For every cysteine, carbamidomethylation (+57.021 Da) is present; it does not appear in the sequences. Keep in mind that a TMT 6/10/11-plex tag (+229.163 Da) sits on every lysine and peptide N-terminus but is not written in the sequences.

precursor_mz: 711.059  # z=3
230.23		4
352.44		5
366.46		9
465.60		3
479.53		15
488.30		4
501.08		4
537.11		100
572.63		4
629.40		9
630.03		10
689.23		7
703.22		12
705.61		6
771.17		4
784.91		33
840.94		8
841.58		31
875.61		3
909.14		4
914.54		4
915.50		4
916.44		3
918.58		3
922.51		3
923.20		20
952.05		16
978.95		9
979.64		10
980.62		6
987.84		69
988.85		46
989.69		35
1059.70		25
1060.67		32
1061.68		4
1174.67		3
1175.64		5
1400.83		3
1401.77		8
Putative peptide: GSKPEDANFYLYLR - firm
Chemical formula: C93[13C]8H153N21[15N]2O27
Cleavages seen: 11 of 13
Protein match: T-cell surface glycoprotein CD3 epsilon chain (CD3E, P07766)
Protein positions: 102-115
Measured neutral mass: 2130.155 Da
Order not shown by the fragments: S2-K3, P4-E5
Peak annotations:
- b6^2+, 537.11
- b10^2+, 784.91
- y8, 1059.70
- y13^2+, 923.20
- b5^2+, 479.53
- b9^2+, 703.22
- b8^2+, 629.40
- b3^2+, 366.46
- b13^2+, 978.95
- b11^2+, 840.94
- b7^2+, 572.63
- y11, 1400.83
- y9, 1174.67
- b12^2+, 922.51

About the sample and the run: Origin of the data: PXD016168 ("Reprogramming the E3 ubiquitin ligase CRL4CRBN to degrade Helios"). Derived from Homo sapiens. Digested with trypsin. Note that the data were acquired on Orbitrap Fusion Lumos with CID fragmentation. Expect fragment mass errors of up to 0.5 m/z.